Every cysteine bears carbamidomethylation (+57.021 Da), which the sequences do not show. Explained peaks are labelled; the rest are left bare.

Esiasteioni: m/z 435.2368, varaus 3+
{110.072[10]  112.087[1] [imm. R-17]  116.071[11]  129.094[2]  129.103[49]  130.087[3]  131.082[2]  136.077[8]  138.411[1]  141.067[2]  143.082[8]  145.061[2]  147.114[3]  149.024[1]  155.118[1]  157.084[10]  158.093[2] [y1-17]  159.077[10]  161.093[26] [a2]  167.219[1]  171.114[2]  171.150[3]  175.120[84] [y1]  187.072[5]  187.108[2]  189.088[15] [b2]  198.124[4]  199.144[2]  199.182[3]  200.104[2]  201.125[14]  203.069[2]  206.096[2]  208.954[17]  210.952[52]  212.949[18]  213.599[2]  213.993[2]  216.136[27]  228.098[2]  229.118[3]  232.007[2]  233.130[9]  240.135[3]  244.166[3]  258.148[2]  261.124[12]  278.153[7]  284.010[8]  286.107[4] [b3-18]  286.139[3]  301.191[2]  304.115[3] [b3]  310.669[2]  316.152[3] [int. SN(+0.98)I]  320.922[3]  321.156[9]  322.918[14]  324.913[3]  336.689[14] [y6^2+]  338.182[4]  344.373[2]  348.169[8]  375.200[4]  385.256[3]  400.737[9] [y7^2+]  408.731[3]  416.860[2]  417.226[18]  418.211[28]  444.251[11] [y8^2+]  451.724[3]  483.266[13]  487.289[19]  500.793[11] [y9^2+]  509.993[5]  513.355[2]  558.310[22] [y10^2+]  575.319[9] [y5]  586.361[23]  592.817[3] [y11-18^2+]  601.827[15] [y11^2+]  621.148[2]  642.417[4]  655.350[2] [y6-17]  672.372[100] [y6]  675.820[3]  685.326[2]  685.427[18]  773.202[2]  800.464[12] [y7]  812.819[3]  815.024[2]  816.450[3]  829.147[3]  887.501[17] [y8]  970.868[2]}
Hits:
1. TSN(+0.98)ISKPGTLER	firm, 99%
Modified residues: deamidation on N3
Chemical formula: C54H94N16O21
Precursor error: +8.1 ppm
Intensity explained: 40%
Species: Homo sapiens
Measured neutral mass: 1302.689 Da
Residues the ladder does not order: G8-E11

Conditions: The biological source of the sample is Homo sapiens. Enzyme used for proteolysis: trypsin. The fragments were produced by HCD.